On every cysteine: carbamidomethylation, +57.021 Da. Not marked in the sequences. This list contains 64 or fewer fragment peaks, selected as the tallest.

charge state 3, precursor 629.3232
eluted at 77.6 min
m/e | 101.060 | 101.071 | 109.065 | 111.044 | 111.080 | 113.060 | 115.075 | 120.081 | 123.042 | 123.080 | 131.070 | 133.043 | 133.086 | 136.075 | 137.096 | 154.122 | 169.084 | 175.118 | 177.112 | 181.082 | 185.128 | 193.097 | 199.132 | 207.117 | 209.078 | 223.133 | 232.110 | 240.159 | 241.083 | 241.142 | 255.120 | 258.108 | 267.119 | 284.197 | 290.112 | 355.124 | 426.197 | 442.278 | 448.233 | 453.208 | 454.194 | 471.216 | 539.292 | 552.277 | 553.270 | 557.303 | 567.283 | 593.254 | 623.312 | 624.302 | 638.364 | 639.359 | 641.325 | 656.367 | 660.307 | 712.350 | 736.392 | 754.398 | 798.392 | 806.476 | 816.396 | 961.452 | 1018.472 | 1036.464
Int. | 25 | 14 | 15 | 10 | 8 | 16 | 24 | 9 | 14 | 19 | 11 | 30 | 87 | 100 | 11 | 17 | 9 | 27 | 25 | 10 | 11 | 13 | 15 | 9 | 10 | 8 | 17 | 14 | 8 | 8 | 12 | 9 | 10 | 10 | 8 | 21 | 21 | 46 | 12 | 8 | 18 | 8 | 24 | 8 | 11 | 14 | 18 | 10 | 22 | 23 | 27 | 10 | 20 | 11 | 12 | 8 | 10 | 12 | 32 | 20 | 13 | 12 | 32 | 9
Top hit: [Gln->pyro-Glu]-QENVVALLGYCVDGPLR
Probability: 0.99
Modifications: cyclisation to pyroglutamate on the N-terminus; Chemical formula: C83H132N22O26S; Theoretical neutral mass: 1884.9404 Da; Share of listed intensity explained: 45%; Bonds covered: 10 of 16; Measured neutral mass: 1884.948 Da
Peak assignments:
175.118: y_1
442.278: y_4
557.303: y_5
656.367: y_6
816.396: y_7
241.083: b_2
355.124: b_3
454.194: b_4
553.270: b_5
624.302: b_6
539.292: y_5-H2O
638.364: y_6-H2O
798.392: y_7-H2O
961.452: y_8-H2O
1018.472: y_9-H2O
426.197: a_4
623.312: precursor-H2O+++
284.197: int. VAL
101.071: imm Q
133.043: imm C(cam)
136.075: imm Y

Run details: Proteolysis: trypsin. Note that the data were acquired on Q Exactive HF with HCD fragmentation.